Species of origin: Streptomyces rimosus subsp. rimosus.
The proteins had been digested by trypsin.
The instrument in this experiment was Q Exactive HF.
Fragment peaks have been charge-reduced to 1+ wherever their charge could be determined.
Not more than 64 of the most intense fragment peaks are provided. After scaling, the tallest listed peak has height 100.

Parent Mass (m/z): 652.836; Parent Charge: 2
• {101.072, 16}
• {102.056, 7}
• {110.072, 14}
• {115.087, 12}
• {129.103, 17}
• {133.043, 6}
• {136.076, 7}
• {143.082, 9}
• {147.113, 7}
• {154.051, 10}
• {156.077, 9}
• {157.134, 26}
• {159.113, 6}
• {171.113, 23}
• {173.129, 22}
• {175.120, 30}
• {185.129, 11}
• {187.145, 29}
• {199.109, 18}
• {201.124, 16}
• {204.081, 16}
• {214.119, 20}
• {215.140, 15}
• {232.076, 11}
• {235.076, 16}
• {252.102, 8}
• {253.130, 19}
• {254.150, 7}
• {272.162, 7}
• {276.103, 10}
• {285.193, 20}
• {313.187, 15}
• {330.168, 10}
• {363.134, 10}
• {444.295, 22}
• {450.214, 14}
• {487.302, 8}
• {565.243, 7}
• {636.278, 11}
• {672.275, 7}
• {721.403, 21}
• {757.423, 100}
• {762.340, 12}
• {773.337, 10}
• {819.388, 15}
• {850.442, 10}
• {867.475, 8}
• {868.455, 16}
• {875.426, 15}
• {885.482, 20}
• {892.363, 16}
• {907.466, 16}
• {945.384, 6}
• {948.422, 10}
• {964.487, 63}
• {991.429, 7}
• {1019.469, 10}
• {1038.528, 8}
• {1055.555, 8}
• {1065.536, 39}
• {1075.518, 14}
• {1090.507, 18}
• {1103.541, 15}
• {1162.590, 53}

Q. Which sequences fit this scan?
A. AAPTGGESFAAVAR (confidence 99%)

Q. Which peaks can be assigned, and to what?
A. {"964.487": "y(10)", "1162.590": "y(12)", "1065.536": "y(11)", "175.120": "y(1)", "721.403": "y(7)", "907.466": "y(9)", "313.187": "internal AAVA", "115.087": "a(2)", "850.442": "y(8)", "143.082": "b(2)", "487.302": "y(5)", "102.056": "E immonium"}

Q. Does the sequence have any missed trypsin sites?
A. Zero.

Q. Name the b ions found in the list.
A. b2.

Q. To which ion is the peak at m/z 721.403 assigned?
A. The peak at m/z 721.403 comes from y(7), that is, the last 7 residues (SFAAVAR), charge 1+.